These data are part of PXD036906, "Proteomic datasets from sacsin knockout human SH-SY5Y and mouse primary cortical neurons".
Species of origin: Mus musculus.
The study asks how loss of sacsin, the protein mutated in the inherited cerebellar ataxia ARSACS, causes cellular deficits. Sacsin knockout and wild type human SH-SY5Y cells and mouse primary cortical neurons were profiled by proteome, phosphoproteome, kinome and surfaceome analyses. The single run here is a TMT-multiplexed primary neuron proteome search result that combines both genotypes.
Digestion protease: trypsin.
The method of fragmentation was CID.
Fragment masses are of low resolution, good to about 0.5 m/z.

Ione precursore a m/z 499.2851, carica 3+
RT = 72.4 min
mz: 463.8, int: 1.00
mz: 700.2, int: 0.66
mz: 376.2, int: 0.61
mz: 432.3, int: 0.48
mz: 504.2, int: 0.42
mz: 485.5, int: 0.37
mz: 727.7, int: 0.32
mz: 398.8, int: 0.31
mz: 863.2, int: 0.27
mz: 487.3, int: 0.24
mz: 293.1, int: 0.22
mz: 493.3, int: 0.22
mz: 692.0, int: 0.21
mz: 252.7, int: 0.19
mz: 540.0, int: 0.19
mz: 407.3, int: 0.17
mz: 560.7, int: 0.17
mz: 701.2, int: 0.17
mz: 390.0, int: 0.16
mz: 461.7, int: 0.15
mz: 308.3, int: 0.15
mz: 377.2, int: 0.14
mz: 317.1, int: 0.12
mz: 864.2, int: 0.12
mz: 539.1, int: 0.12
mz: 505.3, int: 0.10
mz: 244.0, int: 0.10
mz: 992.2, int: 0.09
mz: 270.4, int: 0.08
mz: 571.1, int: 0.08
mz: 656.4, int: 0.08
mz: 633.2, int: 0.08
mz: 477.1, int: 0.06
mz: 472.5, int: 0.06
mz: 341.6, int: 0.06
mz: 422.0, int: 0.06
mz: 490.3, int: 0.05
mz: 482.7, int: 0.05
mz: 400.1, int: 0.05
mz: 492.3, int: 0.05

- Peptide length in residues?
  8 residues.

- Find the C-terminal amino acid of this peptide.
  Lysine, symbol K.

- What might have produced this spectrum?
  * (+229.16)-LEVEYEQK(+229.16) 99%

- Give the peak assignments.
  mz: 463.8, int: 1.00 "none"
mz: 700.2, int: 0.66 "b4+"
mz: 376.2, int: 0.61 "y1+"
mz: 432.3, int: 0.48 "b5++"
mz: 504.2, int: 0.42 "y2+"
mz: 485.5, int: 0.37 "none"
mz: 727.7, int: 0.32 "none"
mz: 398.8, int: 0.31 "y4++"
mz: 863.2, int: 0.27 "b5+"
mz: 487.3, int: 0.24 "none"
mz: 293.1, int: 0.22 "none"
mz: 493.3, int: 0.22 "p-H2O+++"
mz: 692.0, int: 0.21 "none"
mz: 252.7, int: 0.19 "y2++"
mz: 540.0, int: 0.19 "none"
mz: 407.3, int: 0.17 "none"
mz: 560.7, int: 0.17 "b7++"
mz: 701.2, int: 0.17 "b4+ M+1"
mz: 390.0, int: 0.16 "none"
mz: 461.7, int: 0.15 "none"
mz: 308.3, int: 0.15 "none"
mz: 377.2, int: 0.14 "y1+ M+1"
mz: 317.1, int: 0.12 "y3++"
mz: 864.2, int: 0.12 "b5+ M+1"
mz: 539.1, int: 0.12 "none"
mz: 505.3, int: 0.10 "y2+ M+1"
mz: 244.0, int: 0.10 "none"
mz: 992.2, int: 0.09 "b6+"
mz: 270.4, int: 0.08 "none"
mz: 571.1, int: 0.08 "b3+"
mz: 656.4, int: 0.08 "none"
mz: 633.2, int: 0.08 "y3+"
mz: 477.1, int: 0.06 "none"
mz: 472.5, int: 0.06 "none"
mz: 341.6, int: 0.06 "b4-H2O++"
mz: 422.0, int: 0.06 "none"
mz: 490.3, int: 0.05 "none"
mz: 482.7, int: 0.05 "none"
mz: 400.1, int: 0.05 "none"
mz: 492.3, int: 0.05 "none"

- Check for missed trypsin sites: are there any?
  Zero missed sites.

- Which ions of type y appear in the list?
  y1, y2, y3 and y4.